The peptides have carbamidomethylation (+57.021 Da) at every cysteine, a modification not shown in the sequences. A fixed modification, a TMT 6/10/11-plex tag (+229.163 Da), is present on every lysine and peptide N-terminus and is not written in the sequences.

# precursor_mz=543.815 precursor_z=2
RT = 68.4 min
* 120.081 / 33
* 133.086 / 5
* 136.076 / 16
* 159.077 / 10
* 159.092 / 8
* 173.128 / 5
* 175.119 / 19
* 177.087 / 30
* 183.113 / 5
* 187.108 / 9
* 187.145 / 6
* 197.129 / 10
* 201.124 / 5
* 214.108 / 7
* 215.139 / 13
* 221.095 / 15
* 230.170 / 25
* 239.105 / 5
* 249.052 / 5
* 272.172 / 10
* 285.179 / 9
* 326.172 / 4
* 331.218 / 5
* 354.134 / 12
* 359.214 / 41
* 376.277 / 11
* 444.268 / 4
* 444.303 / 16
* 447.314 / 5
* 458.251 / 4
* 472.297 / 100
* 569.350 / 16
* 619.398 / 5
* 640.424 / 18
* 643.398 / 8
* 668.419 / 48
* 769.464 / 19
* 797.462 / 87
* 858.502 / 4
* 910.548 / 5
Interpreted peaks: y(2) at 177.087; b(1) at 359.214; b(2) at 472.297; b(3) at 569.350; b(4) at 668.419; b(5) at 797.462; b(6) at 910.548; y(2)-H2O at 159.077; a(1) at 331.218; a(2) at 444.303; a(4) at 640.424; a(5) at 769.464; int LT-CO at 187.145; int PV at 197.129; int LT at 215.139; int PVE at 326.172; intact tag at 230.170
Peptide call: ELPVELTG - 98%
Elemental formula: C46[13C]4H84N9[15N]O16
Monoisotopic mass: 1085.6171 Da
Share of listed intensity explained: 69%
Protein: Nischarin (NISCH, Q9Y2I1)
Location: 1497-1504
Protein's organism: Homo sapiens
Precursor neutral mass: 1085.615 Da
Stretches of unproven order: T7-G8

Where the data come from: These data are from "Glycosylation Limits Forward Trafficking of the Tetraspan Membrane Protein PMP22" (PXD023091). Derived from Homo sapiens. The proteins underwent trypsin digestion. Spectra were acquired by HCD fragmentation.